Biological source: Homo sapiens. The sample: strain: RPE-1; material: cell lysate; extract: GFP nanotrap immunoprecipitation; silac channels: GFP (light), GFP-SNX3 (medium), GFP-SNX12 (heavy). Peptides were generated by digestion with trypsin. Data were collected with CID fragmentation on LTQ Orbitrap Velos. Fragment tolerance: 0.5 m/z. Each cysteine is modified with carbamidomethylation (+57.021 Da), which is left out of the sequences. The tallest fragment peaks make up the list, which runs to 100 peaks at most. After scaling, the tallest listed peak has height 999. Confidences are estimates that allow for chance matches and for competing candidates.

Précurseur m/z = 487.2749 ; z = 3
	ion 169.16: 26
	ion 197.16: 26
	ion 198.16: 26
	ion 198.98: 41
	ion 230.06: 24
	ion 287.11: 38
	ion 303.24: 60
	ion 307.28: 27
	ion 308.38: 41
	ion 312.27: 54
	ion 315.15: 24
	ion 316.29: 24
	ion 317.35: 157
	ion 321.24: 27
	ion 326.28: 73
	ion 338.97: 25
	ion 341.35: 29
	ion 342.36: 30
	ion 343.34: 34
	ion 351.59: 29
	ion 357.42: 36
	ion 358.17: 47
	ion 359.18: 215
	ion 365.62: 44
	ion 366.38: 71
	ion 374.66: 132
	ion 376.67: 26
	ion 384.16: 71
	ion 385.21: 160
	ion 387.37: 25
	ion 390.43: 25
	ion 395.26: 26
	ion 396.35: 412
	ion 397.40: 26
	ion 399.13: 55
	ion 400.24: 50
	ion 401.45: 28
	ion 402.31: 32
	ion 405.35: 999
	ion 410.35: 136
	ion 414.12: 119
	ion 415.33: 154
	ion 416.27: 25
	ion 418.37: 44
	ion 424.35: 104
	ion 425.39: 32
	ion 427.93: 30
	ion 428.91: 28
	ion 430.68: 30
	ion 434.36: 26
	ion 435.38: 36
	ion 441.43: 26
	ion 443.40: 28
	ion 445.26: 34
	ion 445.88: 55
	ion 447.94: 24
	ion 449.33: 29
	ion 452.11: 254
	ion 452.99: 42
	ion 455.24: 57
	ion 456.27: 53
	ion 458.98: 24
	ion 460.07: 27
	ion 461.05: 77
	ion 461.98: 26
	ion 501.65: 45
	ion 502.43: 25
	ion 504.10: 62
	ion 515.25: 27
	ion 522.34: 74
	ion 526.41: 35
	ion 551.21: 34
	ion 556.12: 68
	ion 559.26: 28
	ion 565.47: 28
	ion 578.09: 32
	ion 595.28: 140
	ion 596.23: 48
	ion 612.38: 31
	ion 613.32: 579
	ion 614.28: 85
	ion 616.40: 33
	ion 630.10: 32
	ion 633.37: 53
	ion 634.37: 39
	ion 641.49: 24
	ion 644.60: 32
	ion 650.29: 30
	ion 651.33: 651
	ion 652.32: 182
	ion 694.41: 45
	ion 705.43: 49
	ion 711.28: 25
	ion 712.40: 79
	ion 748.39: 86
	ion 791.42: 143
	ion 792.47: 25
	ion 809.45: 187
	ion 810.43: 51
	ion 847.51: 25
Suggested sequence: K(+8.01)LANSEPVGTQTAK(+8.01)
Est. probability: 99%
Alternative assignments: none
Modifications: a heavy SILAC label on K1 and a heavy SILAC label on K14
Formula: C49[13C]12H106N14[15N]4O22
Mass error: +1.1 ppm
Protein: Microtubule-actin cross-linking factor 1, isoforms 6/7 (MACF1, O94854)
Residues: 1602-1615
Protein's organism: Homo sapiens
Neutral mass: 1458.803 Da
Stretches of unproven order: K1-A3, N4-S5, G9-T10, Q11-K14
Fragment matches:
455.24 → y4
613.32 → y6 +GT
712.40 → y7 +V
809.45 → y8 +P
405.35 → y8^2+
321.24 → b3 +K(+8.01)LA
522.34 → b5 +NS
651.33 → b6 +E
748.39 → b7 +P
374.66 → b7^2+
847.51 → b8 +V
424.35 → b8^2+
595.28 → y6-H2O
791.42 → y8-H2O
396.35 → y8-H2O^2+
317.35 → b6-H2O^2+
415.33 → b8-H2O^2+
596.23 → y6-H2O isotope
614.28 → y6 isotope
652.32 → b6 isotope
810.43 → y8 isotope